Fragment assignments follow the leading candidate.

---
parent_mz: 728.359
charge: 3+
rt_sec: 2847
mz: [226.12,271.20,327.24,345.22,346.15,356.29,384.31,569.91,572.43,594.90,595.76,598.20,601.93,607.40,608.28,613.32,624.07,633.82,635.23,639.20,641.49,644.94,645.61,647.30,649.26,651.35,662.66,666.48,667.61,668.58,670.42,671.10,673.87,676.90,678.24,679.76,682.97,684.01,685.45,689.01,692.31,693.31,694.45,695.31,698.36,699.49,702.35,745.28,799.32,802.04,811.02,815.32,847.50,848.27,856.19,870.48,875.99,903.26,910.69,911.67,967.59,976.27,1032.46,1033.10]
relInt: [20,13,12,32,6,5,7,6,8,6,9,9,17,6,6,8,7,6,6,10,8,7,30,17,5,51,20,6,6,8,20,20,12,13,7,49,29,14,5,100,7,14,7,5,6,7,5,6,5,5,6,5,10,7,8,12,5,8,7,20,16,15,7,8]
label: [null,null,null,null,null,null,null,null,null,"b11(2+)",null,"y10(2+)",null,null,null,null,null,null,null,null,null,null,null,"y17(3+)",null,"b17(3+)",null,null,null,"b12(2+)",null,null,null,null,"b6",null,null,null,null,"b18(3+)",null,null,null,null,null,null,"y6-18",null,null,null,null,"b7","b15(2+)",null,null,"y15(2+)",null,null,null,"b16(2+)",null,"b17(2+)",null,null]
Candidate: DEAKSFHSSAKFQTEKEIT
Confidence: 0.99
PTMs: none
Elemental formula: C95H147N25O34
Calculated monoisotopic mass: 2182.0542 Da
Bond coverage: 11 of 18
From protein: Protein transport protein sec31 (sec31, O13637)
Protein positions: 417-435
Neutral mass: 2182.055 Da
Residues whose order the peaks leave open: D1-E2, A3-K4, S5-F6, A10-K11, Q13-E15

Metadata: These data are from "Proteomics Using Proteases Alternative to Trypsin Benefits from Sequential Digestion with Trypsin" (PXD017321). Origin (species): Schizosaccharomyces pombe OY26. Sample details: strain: oy26; material: whole cell lysate; extract: in-gel digest with AspN. The digest was prepared with Asp-N. Which instrument and fragmentation? LTQ Orbitrap Elite and CID. The fragment scans are low resolution (about ±0.5 m/z).